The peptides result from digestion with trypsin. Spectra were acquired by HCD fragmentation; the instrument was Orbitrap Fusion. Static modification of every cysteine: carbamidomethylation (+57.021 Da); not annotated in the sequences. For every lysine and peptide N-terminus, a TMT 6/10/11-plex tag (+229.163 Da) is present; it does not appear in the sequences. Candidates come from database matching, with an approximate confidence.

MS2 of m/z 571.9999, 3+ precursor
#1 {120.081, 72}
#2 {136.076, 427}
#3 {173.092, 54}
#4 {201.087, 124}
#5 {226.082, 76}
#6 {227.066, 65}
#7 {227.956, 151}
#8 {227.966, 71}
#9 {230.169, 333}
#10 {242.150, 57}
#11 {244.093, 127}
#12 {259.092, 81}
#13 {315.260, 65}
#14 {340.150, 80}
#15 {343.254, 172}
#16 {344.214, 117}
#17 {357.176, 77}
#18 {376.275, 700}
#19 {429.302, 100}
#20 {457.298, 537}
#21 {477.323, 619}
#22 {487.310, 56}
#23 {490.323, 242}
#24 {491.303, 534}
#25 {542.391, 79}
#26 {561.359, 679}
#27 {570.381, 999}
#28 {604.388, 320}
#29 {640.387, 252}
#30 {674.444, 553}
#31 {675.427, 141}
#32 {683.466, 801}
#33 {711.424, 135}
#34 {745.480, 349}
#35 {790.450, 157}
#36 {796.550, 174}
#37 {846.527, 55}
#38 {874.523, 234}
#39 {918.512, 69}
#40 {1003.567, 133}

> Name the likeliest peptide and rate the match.
  IFALAEEAYTK [99%]

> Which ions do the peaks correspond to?
imm F 120.081
imm Y 136.076
int AE-CO 173.092
int AE 201.087
whole tag 230.169
int EE 259.092
a1 315.260
b1 343.254
y1 376.275
y2 477.323
b2 490.323
b3 561.359
y3 640.387
b4 674.444
y4 711.424
b5 745.480
a6 846.527
b6 874.523
b7 1003.567

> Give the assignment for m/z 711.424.
The peak at m/z 711.424 comes from y4, that is, the last 4 residues (AYTK), charge 1+.

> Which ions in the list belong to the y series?
y1, y2, y3 and y4.

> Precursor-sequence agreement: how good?
Referenced to the computed m/z of 571.9991, the error is +1.4 ppm.